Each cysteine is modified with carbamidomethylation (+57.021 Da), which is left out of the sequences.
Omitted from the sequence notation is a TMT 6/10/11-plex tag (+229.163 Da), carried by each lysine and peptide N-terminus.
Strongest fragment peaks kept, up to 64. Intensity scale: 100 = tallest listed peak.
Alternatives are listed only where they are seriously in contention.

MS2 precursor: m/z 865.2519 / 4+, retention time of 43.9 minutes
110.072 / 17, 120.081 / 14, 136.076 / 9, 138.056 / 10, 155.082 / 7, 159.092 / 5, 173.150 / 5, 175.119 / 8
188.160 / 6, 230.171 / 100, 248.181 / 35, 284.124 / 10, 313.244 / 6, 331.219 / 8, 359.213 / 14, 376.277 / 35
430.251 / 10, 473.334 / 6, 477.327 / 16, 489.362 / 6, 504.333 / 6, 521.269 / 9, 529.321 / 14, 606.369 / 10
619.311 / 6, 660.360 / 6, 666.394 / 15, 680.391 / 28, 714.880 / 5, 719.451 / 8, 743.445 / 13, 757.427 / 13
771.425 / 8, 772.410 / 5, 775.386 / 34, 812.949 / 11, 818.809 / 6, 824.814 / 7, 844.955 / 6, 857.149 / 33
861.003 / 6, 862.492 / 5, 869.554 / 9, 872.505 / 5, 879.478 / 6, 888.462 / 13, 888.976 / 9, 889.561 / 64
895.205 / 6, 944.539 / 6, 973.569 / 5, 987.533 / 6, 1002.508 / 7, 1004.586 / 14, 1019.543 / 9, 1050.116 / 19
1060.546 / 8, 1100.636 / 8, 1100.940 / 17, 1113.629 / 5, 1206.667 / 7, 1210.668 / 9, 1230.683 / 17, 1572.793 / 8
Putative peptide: EAVMDINKPGPLFKPEN(+0.98)GLLETK
Match confidence: 98%
Mods: deamidation on N17; Elemental formula: C146[13C]16H265N31[15N]4O44S; Calculated mass: 3456.9714 Da; Share of listed intensity explained: 62%; Backbone bonds with an ion: 17 of 22; Precursor neutral mass: 3456.978 Da; Residues the ladder does not order: P9-G10, P11-L12, F13-K14, P15-E16, G18-L19
Labelled peaks:
110.072 / 17 <?>, 120.081 / 14 <F immonium>, 136.076 / 9 <?>, 138.056 / 10 <?>, 155.082 / 7 <int PG>, 159.092 / 5 <?>, 173.150 / 5 <?>, 175.119 / 8 <?>
188.160 / 6 <?>, 230.171 / 100 <whole tag>, 248.181 / 35 <?>, 284.124 / 10 <?>, 313.244 / 6 <?>, 331.219 / 8 <a1>, 359.213 / 14 <b1>, 376.277 / 35 <y1>
430.251 / 10 <b2>, 473.334 / 6 <?>, 477.327 / 16 <y2>, 489.362 / 6 <?>, 504.333 / 6 <?>, 521.269 / 9 <?>, 529.321 / 14 <b3>, 606.369 / 10 <y3>
619.311 / 6 <?>, 660.360 / 6 <b4>, 666.394 / 15 <?>, 680.391 / 28 <b8^2>, 714.880 / 5 <?>, 719.451 / 8 <y4>, 743.445 / 13 <b14^3>, 757.427 / 13 <b10^2>
771.425 / 8 <?>, 772.410 / 5 <?>, 775.386 / 34 <b5>, 812.949 / 11 <?>, 818.809 / 6 <b16^3>, 824.814 / 7 <?>, 844.955 / 6 <?>, 857.149 / 33 <b17^3>
861.003 / 6 <precursor-NH3^4>, 862.492 / 5 <b12^2>, 869.554 / 9 <?>, 872.505 / 5 <?>, 879.478 / 6 <?>, 888.462 / 13 <b6>, 888.976 / 9 <?>, 889.561 / 64 <y6>
895.205 / 6 <y18^3>, 944.539 / 6 <?>, 973.569 / 5 <?>, 987.533 / 6 <?>, 1002.508 / 7 <b7>, 1004.586 / 14 <y7>, 1019.543 / 9 <?>, 1050.116 / 19 <y15^2>
1060.546 / 8 <?>, 1100.636 / 8 <?>, 1100.940 / 17 <?>, 1113.629 / 5 <?>, 1206.667 / 7 <?>, 1210.668 / 9 <?>, 1230.683 / 17 <y9>, 1572.793 / 8 <?>

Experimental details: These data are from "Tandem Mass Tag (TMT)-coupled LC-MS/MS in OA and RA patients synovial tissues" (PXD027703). Sample source (organism): Homo sapiens. The digestion used trypsin. Instrument and fragmentation method: Q Exactive, HCD.